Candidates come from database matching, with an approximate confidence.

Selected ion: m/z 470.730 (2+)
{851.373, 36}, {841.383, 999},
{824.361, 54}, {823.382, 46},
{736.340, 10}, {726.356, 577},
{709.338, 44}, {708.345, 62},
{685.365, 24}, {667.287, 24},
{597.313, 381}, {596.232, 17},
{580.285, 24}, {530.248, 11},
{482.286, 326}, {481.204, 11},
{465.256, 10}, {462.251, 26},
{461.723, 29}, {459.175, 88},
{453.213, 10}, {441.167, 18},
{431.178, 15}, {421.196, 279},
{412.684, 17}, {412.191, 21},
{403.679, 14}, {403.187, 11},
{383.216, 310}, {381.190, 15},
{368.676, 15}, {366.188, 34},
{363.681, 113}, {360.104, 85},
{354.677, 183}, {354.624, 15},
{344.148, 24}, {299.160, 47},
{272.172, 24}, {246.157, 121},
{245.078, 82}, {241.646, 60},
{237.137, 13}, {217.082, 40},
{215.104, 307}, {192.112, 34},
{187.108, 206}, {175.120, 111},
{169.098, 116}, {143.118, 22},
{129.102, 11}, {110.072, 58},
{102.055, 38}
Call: VDEDVHAR (confidence 99%)
Modifications: none
Formula: C38H61N13O15
Theoretical neutral mass: 939.4410 Da
Backbone bonds with an ion: 7 of 7
Protein: NADP-reducing hydrogenase subunit HndA (SAMN02745219_01254, A0A1M6EMV7)
Measured neutral mass: 939.445 Da
Termini: one end was not made by the enzyme
What each peak is: 175.120 y(1), 246.157 y(2), 383.216 y(3), 482.286 y(4), 241.646 y(4)++, 597.313 y(5), 299.160 y(5)++, 726.356 y(6), 363.681 y(6)++, 841.383 y(7), 421.196 y(7)++, 215.104 b(2), 344.148 b(3), 459.175 b(4), 366.188 y(3)-NH3, 465.256 y(4)-NH3, 580.285 y(5)-NH3, 708.345 y(6)-H2O, 354.677 y(6)-H2O++, 824.361 y(7)-NH3, 412.191 y(7)-H2O++, 412.684 y(7)-NH3++, 441.167 b(4)-H2O, 187.108 a(2), 431.178 a(4), 461.723 precursor-H2O++, 217.082 DE-CO internal, 237.137 VH internal, 245.078 DE internal, 360.104 DED internal, 481.204 EDVH internal, 102.055 Imm-E, 110.072 Imm-H

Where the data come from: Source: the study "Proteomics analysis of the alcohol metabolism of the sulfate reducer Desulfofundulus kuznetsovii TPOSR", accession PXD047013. The sample was taken from Desulfofundulus sp. TPOSR. Sample details: strain: TPOSR (DSM 110707); genome: GCF_011393055.1; material: cells; treatment: methanol (20 mM) as electron donor; time: mid-exponential phase. Protein cleavage by trypsin. MS instrument: Orbitrap Exploris 480 | fragmentation: HCD.